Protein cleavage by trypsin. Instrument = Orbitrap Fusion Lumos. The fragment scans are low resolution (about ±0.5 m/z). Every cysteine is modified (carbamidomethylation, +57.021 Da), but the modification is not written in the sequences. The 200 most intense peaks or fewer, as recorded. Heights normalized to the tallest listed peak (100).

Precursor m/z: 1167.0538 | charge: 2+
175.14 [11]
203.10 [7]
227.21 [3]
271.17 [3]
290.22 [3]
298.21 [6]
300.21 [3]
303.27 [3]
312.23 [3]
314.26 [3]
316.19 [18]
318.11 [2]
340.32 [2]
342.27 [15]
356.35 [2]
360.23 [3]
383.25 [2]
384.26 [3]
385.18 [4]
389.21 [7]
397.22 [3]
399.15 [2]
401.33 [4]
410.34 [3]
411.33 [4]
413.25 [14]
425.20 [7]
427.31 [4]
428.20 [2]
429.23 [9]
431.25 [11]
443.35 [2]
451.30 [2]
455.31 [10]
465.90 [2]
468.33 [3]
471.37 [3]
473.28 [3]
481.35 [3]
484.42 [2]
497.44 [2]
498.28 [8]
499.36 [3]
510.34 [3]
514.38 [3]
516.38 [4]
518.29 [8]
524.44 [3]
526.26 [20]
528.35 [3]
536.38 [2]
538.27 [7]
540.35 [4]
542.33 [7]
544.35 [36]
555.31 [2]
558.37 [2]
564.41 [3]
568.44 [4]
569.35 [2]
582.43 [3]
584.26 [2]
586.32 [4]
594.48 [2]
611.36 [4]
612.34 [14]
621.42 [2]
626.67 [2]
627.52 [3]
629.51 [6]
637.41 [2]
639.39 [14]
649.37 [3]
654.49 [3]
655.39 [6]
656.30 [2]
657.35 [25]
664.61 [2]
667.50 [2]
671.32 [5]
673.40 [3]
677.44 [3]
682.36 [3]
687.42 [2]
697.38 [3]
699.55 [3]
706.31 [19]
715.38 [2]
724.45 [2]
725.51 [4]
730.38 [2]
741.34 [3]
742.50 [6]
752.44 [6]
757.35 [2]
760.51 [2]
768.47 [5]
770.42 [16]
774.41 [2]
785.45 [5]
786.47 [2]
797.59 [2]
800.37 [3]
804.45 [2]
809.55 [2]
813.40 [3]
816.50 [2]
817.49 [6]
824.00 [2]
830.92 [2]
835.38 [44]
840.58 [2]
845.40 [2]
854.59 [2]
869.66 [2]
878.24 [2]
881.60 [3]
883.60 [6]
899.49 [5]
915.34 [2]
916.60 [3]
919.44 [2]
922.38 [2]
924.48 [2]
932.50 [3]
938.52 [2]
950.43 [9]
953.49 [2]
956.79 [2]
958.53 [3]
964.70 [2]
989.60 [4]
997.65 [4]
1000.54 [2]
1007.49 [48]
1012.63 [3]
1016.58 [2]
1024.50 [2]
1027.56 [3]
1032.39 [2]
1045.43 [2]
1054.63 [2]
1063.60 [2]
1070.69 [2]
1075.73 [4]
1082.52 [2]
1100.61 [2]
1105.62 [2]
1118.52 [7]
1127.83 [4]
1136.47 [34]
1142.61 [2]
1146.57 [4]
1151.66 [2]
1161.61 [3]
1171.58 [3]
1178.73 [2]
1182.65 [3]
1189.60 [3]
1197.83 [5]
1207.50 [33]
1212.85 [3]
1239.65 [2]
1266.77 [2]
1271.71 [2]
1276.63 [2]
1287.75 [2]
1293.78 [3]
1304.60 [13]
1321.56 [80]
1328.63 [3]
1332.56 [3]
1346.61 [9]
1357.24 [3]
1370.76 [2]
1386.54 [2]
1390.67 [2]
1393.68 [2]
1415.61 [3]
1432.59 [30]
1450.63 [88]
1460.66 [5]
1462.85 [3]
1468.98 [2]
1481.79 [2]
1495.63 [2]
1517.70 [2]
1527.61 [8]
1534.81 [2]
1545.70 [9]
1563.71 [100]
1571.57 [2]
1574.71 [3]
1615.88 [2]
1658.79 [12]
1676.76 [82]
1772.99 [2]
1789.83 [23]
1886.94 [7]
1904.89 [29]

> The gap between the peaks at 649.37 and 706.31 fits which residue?
Difference 56.94, in line with glycine (G) (residue mass 57.02).

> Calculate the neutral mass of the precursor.
Evaluating 2 × (m/z − 1.00728) gives 2332.093 Da.

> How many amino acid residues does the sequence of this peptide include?
Number of residues: 21.

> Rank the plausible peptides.
MALLDILLENAEGDEGMEVDR
Posterior probability: 0.99

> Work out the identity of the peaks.
175.14 y1 or a2, 203.10 b2, 290.22 y2, 298.21 b3-H2O, 316.19 b3, 389.21 y3, 401.33 a4, 411.33 b4-H2O, 429.23 b4, 516.38 a5, 518.29 y4, 526.26 b5-H2O, 544.35 b5, 639.39 b6-H2O, 649.37 y5, 657.35 b6, 706.31 y6, 742.50 a7, 752.44 b7-H2O, 770.42 b7, 835.38 y7, 883.60 b8, 950.43 y8, 1007.49 y9, 1012.63 b9, 1118.52 y10-H2O, 1136.47 y10, 1207.50 y11, 1304.60 y12-NH3, 1321.56 y12, 1432.59 y13-H2O, 1450.63 y13, 1545.70 y14-H2O, 1563.71 y14, 1658.79 y15-H2O, 1676.76 y15, 1789.83 y16, 1886.94 y17-H2O, 1904.89 y17

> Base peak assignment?
You are looking at y14 at m/z 1563.71, which corresponds to the last 14 residues (LENAEGDEGMEVDR), charge 1+.

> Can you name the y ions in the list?
y2, y3, y4, y5, y6, y7, y8, y9, y10, y11, y12, y13, y14, y15, y16 and y17.